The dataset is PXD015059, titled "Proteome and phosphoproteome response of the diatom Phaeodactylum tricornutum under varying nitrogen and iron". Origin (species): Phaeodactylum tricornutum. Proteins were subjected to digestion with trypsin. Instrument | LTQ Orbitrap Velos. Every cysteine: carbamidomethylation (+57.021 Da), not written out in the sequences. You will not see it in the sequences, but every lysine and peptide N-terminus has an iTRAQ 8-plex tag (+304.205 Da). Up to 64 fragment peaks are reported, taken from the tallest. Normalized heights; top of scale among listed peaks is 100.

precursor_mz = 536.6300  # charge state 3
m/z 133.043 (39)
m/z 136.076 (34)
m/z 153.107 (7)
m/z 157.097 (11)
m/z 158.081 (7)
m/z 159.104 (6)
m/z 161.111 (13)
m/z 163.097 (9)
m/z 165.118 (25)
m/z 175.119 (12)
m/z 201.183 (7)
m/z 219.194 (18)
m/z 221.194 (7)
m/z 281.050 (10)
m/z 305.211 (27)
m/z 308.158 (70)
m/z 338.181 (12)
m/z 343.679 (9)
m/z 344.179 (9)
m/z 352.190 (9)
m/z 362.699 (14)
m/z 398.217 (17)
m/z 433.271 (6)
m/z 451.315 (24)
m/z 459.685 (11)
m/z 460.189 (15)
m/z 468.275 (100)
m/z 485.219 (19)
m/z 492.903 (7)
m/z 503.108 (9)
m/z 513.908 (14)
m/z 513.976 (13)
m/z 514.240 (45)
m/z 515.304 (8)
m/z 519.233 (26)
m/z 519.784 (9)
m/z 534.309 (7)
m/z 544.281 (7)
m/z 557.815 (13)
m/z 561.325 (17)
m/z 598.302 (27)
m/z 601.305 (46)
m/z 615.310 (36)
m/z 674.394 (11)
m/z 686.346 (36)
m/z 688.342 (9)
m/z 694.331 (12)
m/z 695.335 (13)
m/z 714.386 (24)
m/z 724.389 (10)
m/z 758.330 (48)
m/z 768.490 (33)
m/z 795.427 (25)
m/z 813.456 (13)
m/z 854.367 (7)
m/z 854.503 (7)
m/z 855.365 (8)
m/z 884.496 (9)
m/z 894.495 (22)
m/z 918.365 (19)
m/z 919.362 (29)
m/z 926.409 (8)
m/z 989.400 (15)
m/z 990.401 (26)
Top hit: QQYAVLGNSPAR (99%)
Mods: only the fixed ones
Mass error: -3.3 ppm
Matched intensity: 21%
Bond coverage: 8 of 11
Source protein: J domain-containing protein (PHATRDRAFT_49908, B7GC98)
Taxon: Phaeodactylum tricornutum
Identified fragments:
m/z 175.119: y1 +R
m/z 544.281: y5
m/z 601.305: y6 +G
m/z 714.386: y7 +L
m/z 813.456: y8 +V
m/z 884.496: y9 +A
m/z 433.271: b1 +Q
m/z 561.325: b2 +Q
m/z 724.389: b3 +Y
m/z 795.427: b4 +A
m/z 894.495: b5 +V
m/z 136.076: imm. Y
m/z 305.211: cleaved tag